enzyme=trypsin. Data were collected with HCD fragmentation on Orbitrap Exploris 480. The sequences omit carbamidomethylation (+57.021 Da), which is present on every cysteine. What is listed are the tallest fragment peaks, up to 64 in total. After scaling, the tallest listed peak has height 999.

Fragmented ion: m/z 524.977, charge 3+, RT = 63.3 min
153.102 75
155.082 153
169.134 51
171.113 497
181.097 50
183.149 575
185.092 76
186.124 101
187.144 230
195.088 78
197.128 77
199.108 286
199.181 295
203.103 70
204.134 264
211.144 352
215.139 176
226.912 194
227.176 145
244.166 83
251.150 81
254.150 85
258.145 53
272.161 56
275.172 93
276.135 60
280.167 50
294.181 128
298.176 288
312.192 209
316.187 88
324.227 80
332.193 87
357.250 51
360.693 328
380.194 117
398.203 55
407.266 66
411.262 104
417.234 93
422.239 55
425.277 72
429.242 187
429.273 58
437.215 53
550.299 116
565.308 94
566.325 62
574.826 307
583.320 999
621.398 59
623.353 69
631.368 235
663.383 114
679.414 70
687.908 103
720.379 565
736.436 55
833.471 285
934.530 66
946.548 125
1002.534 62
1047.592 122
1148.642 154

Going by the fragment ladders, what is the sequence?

Precursor m/z 524.977, charge 3+, neutral mass 1571.909 Da.

y ladder, starting at 19.018 for water plus a proton, read from the C-terminus:
y2 204.134: +185.116 = a gap, perhaps G + K
y3 275.172: +71.038 = A
y4 332.193: +57.021 = G
y5 429.242: +97.049 = P
y7 583.320: +154.078 = a gap, perhaps G + P
y8 720.379: +137.059 = H
y10 946.548: +226.169 = a mass that would fit L/I + L/I
y11 1047.592: +101.044 = T
y12 1148.642: +101.050 = T
Subtracting the last y ion from MH+: 424.27 = an unresolved gap

b ladder, starting at 1.007 for a proton, read from the N-terminus:
b2 199.108: +198.101 = a gap, perhaps P + T
b3 312.192: +113.084 = L/I
b4 425.277: +113.085 = L/I

Putting the steps together: <gap 198.101>LLTT<gap 226.169>H<gap 154.078>PGA<gap 185.116>. This is not a full sequence. Each L may be isoleucine.

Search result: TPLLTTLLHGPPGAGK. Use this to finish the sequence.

The gap of 198.101 is TP, calculated 198.100.
The gap of 226.169 is LL, calculated 226.168.
The gap of 154.078 is GP, calculated 154.074.
The gap of 185.116 is GK, calculated 185.116.
The whole peptide comes to 1571.904 Da, against 1571.909 measured.

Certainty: 99%
Interpreted peaks: 155.082: int GP; 171.113: a2+; 181.097: b2-H2O+; 183.149: int PL-CO; 185.092: int TT-H2O; 186.124: y2-H2O+; 187.144: int LT-CO; 195.088: int HG; 197.128: int LT-H2O; 199.108: b2+; 199.181: int LL-CO; 203.103: int TT; 204.134: y2+; 211.144: int PL; 215.139: int LT; 227.176: int LL; 251.150: int LH; 258.145: y3-NH3+; 275.172: y3+; 294.181: b3-H2O+; 298.176: int LTT-H2O; 312.192: b3+; 316.187: int LTT; 324.227: int PLL; 332.193: y4+; 360.693: y8++; 380.194: int PPGAG; 407.266: b4-H2O+; 417.234: y9++; 425.277: b4+; 429.242: y5+; 429.273: int LLTT; 574.826: y12++; 583.320: y7+; 631.368: y13++; 687.908: y14++; 720.379: y8+; 736.436: y15++; 946.548: y10+; 1047.592: y11+; 1148.642: y12+